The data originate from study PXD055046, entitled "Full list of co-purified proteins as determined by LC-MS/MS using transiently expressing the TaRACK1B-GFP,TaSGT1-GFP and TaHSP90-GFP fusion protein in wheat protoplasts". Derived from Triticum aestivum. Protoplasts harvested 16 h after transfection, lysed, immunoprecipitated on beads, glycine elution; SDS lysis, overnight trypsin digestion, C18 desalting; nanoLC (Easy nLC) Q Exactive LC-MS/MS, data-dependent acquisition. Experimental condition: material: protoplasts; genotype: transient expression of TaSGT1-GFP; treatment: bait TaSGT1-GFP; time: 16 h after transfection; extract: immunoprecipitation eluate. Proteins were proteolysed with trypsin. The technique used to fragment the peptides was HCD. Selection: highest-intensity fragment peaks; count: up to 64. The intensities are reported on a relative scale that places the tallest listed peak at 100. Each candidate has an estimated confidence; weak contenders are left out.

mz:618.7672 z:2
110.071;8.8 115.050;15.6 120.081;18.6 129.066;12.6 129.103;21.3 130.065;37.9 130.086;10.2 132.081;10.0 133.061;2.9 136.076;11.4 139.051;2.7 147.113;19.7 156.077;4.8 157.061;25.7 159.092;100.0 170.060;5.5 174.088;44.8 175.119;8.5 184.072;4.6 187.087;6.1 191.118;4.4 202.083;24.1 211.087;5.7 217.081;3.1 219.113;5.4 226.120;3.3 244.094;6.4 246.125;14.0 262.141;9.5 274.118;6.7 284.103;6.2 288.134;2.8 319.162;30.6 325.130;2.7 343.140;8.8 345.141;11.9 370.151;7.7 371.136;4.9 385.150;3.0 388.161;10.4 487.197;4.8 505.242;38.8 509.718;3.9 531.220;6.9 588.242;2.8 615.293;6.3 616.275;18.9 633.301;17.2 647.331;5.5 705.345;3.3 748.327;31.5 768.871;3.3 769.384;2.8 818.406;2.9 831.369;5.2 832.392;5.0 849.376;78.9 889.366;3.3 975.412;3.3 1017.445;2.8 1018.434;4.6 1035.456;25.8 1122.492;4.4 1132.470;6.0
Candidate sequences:
1) NSWTDQWGDK: 99%
Precursor error: -0.7 ppm
Bond coverage: 9 of 9
Observed mass: 1235.520 Da
Labelled peaks: 129.103 y(1)-H2O, 130.086 y(1)-NH3, 147.113 y(1), 159.092 imm(W), 174.088 a(2), 184.072 b(2)-H2O, 202.083 b(2), 217.081 int(TD), 244.094 int(DQ), 246.125 int(SW-CO), 262.141 y(2), 274.118 int(SW), 288.134 int(WT), 319.162 y(3), 345.141 int(TDQ), 370.151 b(3)-H2O, 371.136 b(3)-NH3, 388.161 b(3), 487.197 int(DQWG), 505.242 y(4), 509.718 y(8)-NH3²⁺, 531.220 int(WTDQ), 615.293 y(5)-H2O, 616.275 y(5)-NH3, 633.301 y(5), 748.327 y(6), 831.369 y(7)-H2O, 849.376 y(7), 1017.445 y(8)-H2O, 1018.434 y(8)-NH3, 1035.456 y(8), 1122.492 y(9)